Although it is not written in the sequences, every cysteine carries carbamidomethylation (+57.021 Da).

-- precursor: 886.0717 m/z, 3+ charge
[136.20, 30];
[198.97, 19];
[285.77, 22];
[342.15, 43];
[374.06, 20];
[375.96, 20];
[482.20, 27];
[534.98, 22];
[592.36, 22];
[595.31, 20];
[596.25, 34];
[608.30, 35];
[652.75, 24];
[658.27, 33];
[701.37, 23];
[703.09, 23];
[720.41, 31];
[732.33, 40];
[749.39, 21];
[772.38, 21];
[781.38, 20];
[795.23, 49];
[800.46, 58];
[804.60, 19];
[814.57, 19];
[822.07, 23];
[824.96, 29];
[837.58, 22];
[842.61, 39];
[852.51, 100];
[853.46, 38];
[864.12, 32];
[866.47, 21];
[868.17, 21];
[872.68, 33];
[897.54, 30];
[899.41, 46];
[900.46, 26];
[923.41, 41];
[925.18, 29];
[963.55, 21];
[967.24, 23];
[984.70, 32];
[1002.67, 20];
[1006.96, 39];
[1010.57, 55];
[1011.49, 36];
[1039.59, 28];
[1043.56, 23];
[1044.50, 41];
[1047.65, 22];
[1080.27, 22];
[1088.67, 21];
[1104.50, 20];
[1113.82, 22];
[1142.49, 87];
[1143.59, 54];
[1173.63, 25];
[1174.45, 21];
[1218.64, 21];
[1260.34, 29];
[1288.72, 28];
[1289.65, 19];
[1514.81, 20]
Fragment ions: y4 = 482.20, y5 = 595.31, y7 = 795.23, y8 = 852.51, y9 = 923.41, y10 = 1010.57, y11 = 1173.63, y12 = 1288.72, y14 = 1514.81, b7 = 800.46, b8 = 899.41, b10 = 1142.49, a7 = 772.38, Imm-Y = 136.20, y8 M+1 = 853.46, b8 M+1 = 900.46, y10 M+1 = 1011.49, b10 M+1 = 1143.59, y11 M+1 = 1174.45, y12 M+1 = 1289.65
Likeliest peptide: VPPDFEDVNEPEDYSAGLSLYGDK
Confidence: 0.99
Lower-ranked matches: nothing close
Modifications: none | Elemental formula: C118H170N26O44 | Precursor error: +2.6 ppm | Explained intensity: 41% | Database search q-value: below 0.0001 | Neutral mass: 2655.193 Da | Order not fixed by the main ion series: V1-D7, N9-E10, P11-E12, L18-S19, Y21-K24

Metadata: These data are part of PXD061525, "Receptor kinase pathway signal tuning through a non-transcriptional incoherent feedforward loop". The sample under study is from Arabidopsis thaliana. Conditions of this sample: treatment: CLE45 peptide; material: roots; dose: 20 nM; time: 3 h treatment; extract: anti-GFP immunoprecipitate, gel lane 15-250 kDa. The digest was prepared with trypsin. Instrument: Orbitrap Fusion. Expect fragment mass errors of up to 0.5 m/z.